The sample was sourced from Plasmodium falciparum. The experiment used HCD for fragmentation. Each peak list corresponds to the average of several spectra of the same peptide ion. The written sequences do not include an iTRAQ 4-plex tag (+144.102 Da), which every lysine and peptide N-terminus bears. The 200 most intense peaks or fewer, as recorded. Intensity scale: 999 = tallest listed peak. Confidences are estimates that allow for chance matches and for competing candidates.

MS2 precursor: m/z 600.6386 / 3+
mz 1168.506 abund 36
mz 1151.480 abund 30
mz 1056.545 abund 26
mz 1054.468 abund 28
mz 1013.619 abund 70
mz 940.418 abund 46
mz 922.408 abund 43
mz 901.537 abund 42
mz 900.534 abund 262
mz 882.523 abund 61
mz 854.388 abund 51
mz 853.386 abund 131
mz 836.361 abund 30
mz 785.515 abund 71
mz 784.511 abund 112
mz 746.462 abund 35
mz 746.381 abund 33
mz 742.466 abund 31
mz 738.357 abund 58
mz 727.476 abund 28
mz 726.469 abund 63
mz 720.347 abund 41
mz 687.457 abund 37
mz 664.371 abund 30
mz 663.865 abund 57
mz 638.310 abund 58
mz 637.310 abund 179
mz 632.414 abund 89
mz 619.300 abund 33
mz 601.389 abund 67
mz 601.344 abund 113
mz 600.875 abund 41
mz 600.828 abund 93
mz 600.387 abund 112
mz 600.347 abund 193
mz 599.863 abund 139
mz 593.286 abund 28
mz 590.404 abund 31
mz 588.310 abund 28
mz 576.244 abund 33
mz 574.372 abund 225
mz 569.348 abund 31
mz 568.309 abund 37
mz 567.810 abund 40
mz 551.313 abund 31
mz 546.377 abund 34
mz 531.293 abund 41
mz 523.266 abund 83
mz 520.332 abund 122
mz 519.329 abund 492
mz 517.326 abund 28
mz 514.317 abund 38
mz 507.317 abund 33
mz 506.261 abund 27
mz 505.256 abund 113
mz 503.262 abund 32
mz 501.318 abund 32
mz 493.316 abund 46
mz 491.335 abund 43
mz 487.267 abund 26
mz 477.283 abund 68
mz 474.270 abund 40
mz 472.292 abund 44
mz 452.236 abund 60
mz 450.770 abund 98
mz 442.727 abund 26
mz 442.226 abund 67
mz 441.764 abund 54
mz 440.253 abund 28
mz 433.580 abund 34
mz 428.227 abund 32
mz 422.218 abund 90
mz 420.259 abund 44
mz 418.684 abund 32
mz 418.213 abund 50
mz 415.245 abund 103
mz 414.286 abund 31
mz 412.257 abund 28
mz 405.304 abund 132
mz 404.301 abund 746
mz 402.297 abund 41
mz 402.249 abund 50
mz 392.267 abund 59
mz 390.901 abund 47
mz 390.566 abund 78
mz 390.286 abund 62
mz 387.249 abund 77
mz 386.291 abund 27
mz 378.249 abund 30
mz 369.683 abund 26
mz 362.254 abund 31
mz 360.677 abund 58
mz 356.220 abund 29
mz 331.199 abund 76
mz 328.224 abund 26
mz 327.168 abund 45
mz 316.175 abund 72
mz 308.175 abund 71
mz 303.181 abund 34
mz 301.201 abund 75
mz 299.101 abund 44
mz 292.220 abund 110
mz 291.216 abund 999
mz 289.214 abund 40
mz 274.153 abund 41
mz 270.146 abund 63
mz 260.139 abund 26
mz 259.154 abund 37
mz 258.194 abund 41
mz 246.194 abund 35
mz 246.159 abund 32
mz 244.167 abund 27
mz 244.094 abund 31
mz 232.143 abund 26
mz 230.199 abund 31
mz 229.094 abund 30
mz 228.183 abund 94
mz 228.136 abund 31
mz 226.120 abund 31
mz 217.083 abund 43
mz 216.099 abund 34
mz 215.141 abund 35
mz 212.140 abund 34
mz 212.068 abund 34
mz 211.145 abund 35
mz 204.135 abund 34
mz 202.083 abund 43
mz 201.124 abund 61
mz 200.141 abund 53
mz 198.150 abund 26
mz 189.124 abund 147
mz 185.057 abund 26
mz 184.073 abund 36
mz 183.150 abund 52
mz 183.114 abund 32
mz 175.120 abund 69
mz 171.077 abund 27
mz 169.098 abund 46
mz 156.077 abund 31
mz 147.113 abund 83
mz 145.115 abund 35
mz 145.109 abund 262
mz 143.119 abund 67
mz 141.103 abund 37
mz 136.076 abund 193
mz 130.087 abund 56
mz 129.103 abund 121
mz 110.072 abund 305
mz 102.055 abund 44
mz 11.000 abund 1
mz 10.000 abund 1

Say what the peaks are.
291.216  y1 +K
404.301  y2 +I
519.329  y3 +D
632.414  y4 +I
746.462  y5 +N
474.270  y7++ +SN
308.175  b1 +Y
422.218  b2 +N
523.266  b3 +T
637.310  b4 +N
738.357  b5 +T
853.386  b6 +D
940.418  b7 +S
1054.468  b8 +N
1168.506  b9 +N
386.291  y2-H2O
501.318  y3-H2O
505.256  b3-H2O
619.300  b4-H2O
720.347  b5-H2O
836.361  b6-NH3
922.408  b7-H2O
1151.480  b9-NH3
184.073  int SN-H2O
200.141  int NI-CO
202.083  int SN
216.099  int NT
217.083  int TD
228.136  int NI
229.094  int NN
136.076  imm(Y)
145.109  intact tag
292.220  y1 isotope
405.304  y2 isotope
506.261  b3-H2O isotope
520.332  y3 isotope
638.310  b4 isotope
854.388  b6 isotope

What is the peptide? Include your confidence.
YNTNTDSNNIDIK 0.99

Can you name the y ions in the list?
y1, y2, y3, y4, y5 and y7.

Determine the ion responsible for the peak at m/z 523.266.
The ion b3 accounts for m/z 523.266: the first 3 residues (YNT), charge 1+.

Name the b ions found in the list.
b1, b2, b3, b4, b5, b6, b7, b8 and b9.